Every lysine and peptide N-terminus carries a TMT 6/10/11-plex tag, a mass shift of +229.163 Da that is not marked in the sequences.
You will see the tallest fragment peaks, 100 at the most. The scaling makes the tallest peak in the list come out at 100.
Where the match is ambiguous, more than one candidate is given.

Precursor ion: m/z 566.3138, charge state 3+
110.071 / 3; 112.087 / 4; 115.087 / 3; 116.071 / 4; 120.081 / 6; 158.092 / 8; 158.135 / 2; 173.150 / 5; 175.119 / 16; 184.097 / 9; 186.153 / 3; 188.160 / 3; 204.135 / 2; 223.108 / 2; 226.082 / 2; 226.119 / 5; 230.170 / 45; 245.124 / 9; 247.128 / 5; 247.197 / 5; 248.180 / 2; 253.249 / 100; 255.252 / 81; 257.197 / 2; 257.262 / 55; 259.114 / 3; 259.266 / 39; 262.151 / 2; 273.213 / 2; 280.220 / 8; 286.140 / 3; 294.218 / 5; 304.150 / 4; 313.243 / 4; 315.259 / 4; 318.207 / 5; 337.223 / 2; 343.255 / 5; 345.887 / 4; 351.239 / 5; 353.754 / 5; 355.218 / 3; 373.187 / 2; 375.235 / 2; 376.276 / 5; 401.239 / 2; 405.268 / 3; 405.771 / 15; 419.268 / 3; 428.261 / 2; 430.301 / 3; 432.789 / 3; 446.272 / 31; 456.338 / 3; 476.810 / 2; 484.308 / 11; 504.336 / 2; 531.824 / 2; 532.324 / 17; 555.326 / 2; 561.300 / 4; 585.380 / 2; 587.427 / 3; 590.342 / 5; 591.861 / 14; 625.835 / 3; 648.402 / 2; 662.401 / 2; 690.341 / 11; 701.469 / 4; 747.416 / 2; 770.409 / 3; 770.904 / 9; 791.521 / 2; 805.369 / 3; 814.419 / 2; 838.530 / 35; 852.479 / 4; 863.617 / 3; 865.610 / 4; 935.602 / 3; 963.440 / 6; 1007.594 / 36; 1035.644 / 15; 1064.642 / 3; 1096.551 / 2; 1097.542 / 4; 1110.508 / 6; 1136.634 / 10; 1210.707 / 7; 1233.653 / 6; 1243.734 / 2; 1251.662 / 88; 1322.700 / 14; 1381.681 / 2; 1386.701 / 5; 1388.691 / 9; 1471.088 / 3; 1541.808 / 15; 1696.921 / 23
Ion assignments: 175.119 -> y1 +R | 262.151 -> y2 +S | 375.235 -> y3 +L | 446.272 -> y4 +A | 561.300 -> y5 +D | 690.341 -> y6 +E | 805.369 -> y7 +D | 963.440 -> y9 +GT | 1110.508 -> y10 +F | 587.427 -> b1 +K | 294.218 -> b1^2 | 791.521 -> b3 +FG | 1007.594 -> b5 +TD | 1136.634 -> b6 +E | 1251.662 -> b7 +D | 1322.700 -> b8 +A | 158.092 -> y1-NH3 | 245.124 -> y2-NH3 | 428.261 -> y4-H2O | 1233.653 -> b7-H2O | 1696.921 -> p | 112.087 -> immonium R-NH3 | 120.081 -> immonium F | 230.170 -> tag ion
Suggested sequence: KFGTDEDALSR
Confidence in the match: very strong
Also possible: none found
PTMs: only the fixed ones
Elemental formula: C68[13C]8H123N17[15N]2O24
Calculated mass: 1695.9197 Da
Precursor mass error: -0.1 ppm
Matched intensity: 35%
Bond coverage: 10 of 10
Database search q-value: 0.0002
Organism: Pisum sativum
Measured neutral mass: 1695.920 Da
Order taken from the database: none

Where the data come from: The sample is from Lathyrus oleraceus subsp. oleraceus. Recorded for this sample: material: seed protein isolate. Digestion: trypsin. The peptides were measured on Q Exactive.